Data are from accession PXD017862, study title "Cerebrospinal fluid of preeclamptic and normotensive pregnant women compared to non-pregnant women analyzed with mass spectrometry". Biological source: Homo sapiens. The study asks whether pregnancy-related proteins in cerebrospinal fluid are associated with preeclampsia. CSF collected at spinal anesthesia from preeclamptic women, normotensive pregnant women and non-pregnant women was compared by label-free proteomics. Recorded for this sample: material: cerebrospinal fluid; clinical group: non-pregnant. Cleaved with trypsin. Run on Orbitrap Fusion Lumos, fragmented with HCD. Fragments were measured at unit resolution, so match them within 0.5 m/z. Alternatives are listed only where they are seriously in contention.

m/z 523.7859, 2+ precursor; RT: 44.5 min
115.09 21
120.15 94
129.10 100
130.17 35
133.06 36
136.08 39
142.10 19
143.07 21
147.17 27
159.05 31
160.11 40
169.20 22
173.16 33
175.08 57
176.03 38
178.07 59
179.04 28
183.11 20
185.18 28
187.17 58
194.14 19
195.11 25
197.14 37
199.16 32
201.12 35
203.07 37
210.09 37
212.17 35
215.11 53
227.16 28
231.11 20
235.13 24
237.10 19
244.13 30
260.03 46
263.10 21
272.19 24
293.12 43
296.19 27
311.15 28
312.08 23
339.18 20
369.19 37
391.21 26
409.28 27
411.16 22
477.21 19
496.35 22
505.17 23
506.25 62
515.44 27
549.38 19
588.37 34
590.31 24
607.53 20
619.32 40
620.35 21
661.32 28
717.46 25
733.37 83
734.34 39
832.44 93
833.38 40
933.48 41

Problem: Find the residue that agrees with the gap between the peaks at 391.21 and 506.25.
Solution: Gap: 115.04 | Match: aspartate (D) | Residue mass: 115.03

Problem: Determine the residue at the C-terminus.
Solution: Arginine (R).

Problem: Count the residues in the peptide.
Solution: Peptide length = 9 residues.

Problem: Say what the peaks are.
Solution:
175.08  y(1)
391.21  y(3)
506.25  y(4)
619.32  y(5)
733.37  y(6)
832.44  y(7)
933.48  y(8)
215.11  b(2)
197.14  b(2)-H2O
296.19  b(3)-H2O
411.16  b(4)-NH3
187.17  a(2)
620.35  y(5) isotope
734.34  y(6) isotope
833.38  y(7) isotope

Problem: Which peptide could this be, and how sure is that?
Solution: LTVNLDCIR
Confidence in the match: 0.90
Not ruled out: LTVNLDCLR (prob. 0.10)
The sequence fits with Ile and with Leu.

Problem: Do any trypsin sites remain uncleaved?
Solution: No missed cleavages.

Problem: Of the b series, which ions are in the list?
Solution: b2.

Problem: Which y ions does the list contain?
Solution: y1, y3, y4, y5, y6, y7 and y8.

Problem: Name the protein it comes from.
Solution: Neurexin-1 (NRXN1, Q9ULB1), residues 778 to 786; number of other genes with the same peptide: 1.